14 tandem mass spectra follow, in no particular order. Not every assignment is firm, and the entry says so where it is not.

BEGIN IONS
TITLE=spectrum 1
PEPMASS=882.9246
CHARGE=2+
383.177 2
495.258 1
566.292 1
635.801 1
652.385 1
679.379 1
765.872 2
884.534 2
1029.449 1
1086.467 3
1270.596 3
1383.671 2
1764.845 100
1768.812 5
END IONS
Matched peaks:
ion	m/z
y9	1029.449
y10	1086.467
y12	1270.596
y12++	635.801
y13	1383.671
y14++	765.872
b4	495.258
b5	566.292
b6	679.379
p	1764.845
Top hit: SFFIALGHDEEVSGEK (fairly confident)
Precursor error: -1.1 ppm

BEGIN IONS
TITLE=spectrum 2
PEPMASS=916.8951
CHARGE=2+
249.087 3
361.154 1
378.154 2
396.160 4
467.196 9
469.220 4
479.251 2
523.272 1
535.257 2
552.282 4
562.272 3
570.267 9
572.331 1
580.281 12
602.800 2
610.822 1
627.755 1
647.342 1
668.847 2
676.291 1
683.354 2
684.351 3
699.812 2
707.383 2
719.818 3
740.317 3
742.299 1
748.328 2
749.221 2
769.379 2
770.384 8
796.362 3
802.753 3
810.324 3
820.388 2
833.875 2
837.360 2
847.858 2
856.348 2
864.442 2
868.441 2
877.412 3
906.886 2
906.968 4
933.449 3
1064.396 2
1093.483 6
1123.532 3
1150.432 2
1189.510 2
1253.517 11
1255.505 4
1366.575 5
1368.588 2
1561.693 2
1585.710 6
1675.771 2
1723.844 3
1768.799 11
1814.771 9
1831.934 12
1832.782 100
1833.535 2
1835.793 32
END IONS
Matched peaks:
ion	m/z
y3	469.220
y4	570.267
y5	683.354
y6	770.384
y7	933.449
y8	1093.483
y9	1253.517
y10	1366.575
b2	249.087
b3	396.160
b4	467.196
b5	580.281
b6	740.317
b9	1150.432
y9-CH4SO	1189.510
b3-H2O	378.154
b5-H2O	562.272
a5	552.282
p	1832.782
Top hit: M[Oxidation]TFALC[Carbamidomethyl]C[Carbamidomethyl]YSLTFM[Oxidation]R (confident)
Precursor error: -0.5 ppm

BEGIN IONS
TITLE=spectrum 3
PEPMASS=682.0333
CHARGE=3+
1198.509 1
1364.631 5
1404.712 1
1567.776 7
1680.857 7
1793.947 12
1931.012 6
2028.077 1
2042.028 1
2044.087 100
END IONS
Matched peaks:
ion	m/z
y11	1404.712
y12	1567.776
y13	1680.857
y14	1793.947
y15	1931.012
p	2044.087
Top hit: LHLIYLINDVLHHC[Carbamidomethyl]QR (fairly confident)
Precursor error: -2.7 ppm

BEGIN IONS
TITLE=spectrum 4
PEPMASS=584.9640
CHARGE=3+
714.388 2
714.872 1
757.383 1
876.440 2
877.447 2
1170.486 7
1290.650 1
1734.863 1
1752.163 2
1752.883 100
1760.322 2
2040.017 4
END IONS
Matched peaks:
ion	m/z
y6	714.388
y7	877.447
y10	1290.650
b7	876.440
p	1752.883
Top hit: [Gln->pyro-Glu]-QLTHIYHYYIHGPK (tentative)

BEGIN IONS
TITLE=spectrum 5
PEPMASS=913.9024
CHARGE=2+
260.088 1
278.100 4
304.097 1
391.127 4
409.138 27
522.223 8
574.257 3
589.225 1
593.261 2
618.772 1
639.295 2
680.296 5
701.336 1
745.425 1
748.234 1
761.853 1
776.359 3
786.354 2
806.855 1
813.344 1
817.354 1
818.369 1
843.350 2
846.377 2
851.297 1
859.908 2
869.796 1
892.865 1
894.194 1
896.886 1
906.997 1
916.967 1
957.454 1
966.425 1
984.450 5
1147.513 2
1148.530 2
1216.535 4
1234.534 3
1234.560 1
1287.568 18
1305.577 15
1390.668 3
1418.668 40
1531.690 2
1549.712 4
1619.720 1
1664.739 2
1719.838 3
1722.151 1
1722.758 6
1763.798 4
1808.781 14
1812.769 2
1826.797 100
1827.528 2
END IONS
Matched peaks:
ion	m/z
y11	1305.577
b5	522.223
b9	984.450
b10	1147.513
b11	1234.534
b13	1418.668
y11-H2O	1287.568
b9-H2O	966.425
b11-H2O	1216.535
a13	1390.668
Top hit: YAEGTFISDYSIAM[Oxidation]DK (fairly confident)
Precursor error: -9.7 ppm

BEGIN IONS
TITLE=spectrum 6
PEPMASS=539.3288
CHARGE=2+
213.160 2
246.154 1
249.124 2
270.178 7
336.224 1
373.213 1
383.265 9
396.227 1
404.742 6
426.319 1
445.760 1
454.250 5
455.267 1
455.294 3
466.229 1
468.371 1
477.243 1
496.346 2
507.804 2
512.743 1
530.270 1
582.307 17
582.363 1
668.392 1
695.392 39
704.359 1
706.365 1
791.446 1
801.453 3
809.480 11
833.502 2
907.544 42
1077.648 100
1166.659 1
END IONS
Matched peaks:
ion	m/z
y2	246.154
y4	454.250
y5	582.307
y6	695.392
y7++	404.742
y8	907.544
b3	270.178
b4	383.265
b5	496.346
y7-NH3	791.446
y7-NH3++	396.227
y8-NH3++	445.760
p	1077.648
int(VI)	213.160
Top hit: AVVIIQAHAR (confident)
Precursor error: -2.2 ppm

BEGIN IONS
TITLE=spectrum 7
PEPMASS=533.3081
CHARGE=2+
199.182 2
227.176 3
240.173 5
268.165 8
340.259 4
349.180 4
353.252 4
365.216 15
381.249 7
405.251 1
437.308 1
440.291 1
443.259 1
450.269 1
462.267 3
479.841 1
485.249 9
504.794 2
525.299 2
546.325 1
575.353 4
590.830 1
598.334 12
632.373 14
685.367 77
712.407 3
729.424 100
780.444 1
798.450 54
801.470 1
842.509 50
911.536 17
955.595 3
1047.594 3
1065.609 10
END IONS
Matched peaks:
ion	m/z
y3	485.249
y4	598.334
y5	685.367
y6	798.450
y7	911.536
y8++	504.794
b3	268.165
b4	381.249
y6-H2O	780.444
b5-H2O	450.269
a3	240.173
a4	353.252
p	1065.609
int(IL-CO)	199.182
int(IL)	227.176
Top hit: GPILSIYFR (confident)
Precursor error: -0.2 ppm

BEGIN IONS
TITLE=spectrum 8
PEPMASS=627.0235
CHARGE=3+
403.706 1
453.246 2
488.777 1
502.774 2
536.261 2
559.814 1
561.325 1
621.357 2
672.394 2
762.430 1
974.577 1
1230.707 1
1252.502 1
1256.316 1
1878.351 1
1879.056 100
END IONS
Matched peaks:
ion	m/z
y5	536.261
y7	762.430
y9	974.577
b5	561.325
b7++	403.706
b8++	453.246
b9++	502.774
b11	1230.707
b12++	672.394
p-NH3+++	621.357
p	1879.056
Top hit: LRPGHMNVVLILSNSTK (fairly confident)
Precursor error: -1.2 ppm

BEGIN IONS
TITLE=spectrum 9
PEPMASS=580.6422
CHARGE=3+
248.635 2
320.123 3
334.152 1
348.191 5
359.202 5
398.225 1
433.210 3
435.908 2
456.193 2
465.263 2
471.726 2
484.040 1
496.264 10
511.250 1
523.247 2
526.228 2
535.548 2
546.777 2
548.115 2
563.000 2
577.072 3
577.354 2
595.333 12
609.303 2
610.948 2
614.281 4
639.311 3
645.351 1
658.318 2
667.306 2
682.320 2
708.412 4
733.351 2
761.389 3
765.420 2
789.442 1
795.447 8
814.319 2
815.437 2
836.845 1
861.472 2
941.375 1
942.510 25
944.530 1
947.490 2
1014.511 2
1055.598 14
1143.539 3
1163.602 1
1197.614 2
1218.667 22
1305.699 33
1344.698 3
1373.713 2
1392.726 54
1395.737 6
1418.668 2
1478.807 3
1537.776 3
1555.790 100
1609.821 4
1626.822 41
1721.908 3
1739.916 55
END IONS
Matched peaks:
ion	m/z
y3	359.202
y4	496.264
y4++	248.635
y5	595.333
y6	708.412
y7	795.447
y7++	398.225
y8	942.510
y9	1055.598
y10	1218.667
y11	1305.699
y12	1392.726
y13	1555.790
y14	1626.822
b3	348.191
y13-H2O	1537.776
y14-NH3	1609.821
b6-H2O	667.306
b9-H2O	1014.511
p	1739.916
Top hit: IAYSSYIFSLVHPSR (confident)
Precursor error: +0.3 ppm

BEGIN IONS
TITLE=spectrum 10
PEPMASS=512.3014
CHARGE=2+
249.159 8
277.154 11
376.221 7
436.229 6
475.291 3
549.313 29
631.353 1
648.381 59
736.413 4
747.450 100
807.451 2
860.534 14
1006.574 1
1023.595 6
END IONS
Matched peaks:
ion	m/z
y3	436.229
y4	549.313
y5	648.381
y6	747.450
y7	860.534
b2	277.154
b3	376.221
b4	475.291
y5-NH3	631.353
a2	249.159
p	1023.595
Top hit: YLVVLNFR (confident)
Precursor error: -3.0 ppm

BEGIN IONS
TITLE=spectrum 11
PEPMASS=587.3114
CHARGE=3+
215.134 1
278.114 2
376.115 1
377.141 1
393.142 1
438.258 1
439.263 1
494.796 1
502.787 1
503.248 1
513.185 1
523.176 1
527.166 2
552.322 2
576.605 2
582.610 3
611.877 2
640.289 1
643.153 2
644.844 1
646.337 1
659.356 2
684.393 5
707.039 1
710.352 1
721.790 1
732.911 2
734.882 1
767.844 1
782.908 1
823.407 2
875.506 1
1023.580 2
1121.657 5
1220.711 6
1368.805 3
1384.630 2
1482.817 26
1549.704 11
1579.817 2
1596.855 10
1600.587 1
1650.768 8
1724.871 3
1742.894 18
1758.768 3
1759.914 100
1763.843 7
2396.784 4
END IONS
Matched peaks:
ion	m/z
y7	875.506
y7++	438.258
y9	1121.657
y10	1220.711
y11++	684.393
y12	1482.817
y13	1596.855
b2	278.114
b3	393.142
y8-H2O++	502.787
y9-H2O++	552.322
y12-H2O++	732.911
y13-NH3	1579.817
b3-NH3	376.115
b4-NH3	523.176
p	1759.914
Top hit: YNDFVVFHEVLLHK (fairly confident)
Precursor error: +1.7 ppm

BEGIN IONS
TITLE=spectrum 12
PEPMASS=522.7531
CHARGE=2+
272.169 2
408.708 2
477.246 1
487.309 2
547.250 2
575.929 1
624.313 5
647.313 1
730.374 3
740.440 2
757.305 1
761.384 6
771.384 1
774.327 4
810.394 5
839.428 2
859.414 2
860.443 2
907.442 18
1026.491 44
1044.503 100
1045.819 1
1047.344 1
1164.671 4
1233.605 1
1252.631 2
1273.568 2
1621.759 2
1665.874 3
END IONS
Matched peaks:
ion	m/z
y4	477.246
y5	624.313
y6	810.394
y7	907.442
p	1044.503
Top hit: HPWFQSSR (fairly confident)
Precursor error: -2.0 ppm

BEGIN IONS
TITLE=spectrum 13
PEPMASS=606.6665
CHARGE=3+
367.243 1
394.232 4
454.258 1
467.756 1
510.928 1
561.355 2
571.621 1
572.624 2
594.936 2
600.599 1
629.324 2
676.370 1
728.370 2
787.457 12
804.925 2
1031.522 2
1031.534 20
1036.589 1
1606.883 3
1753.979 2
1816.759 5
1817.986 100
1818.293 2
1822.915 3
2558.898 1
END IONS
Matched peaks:
ion	m/z
y6	787.457
y6++	394.232
b8++	467.756
b9	1031.534
p	1817.986
Top hit: RPRPQQGNPERRAQK (tentative)

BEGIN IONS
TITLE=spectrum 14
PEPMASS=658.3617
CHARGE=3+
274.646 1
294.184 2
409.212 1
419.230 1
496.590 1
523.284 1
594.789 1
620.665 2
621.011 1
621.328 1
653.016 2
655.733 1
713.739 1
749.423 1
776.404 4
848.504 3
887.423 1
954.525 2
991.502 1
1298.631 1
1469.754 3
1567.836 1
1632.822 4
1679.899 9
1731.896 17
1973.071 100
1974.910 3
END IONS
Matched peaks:
ion	m/z
y2	294.184
y3	409.212
y6	749.423
y7	848.504
y12	1469.754
y13	1632.822
y14	1731.896
y15+++	620.665
b14	1679.899
y4-NH3++	274.646
y8-NH3	991.502
p	1973.071
Top hit: LKVYQGLYC[Carbamidomethyl]VAIRDFK (fairly confident)
Precursor error: +1.4 ppm

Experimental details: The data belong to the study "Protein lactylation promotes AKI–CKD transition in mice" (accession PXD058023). Sample source (organism): Mus musculus. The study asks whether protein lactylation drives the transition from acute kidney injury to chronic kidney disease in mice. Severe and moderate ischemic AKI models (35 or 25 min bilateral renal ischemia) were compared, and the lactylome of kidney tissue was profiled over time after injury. The proteins had been digested by trypsin. MS instrument: timsTOF Pro. Note that fragments of known charge are reported as if singly charged.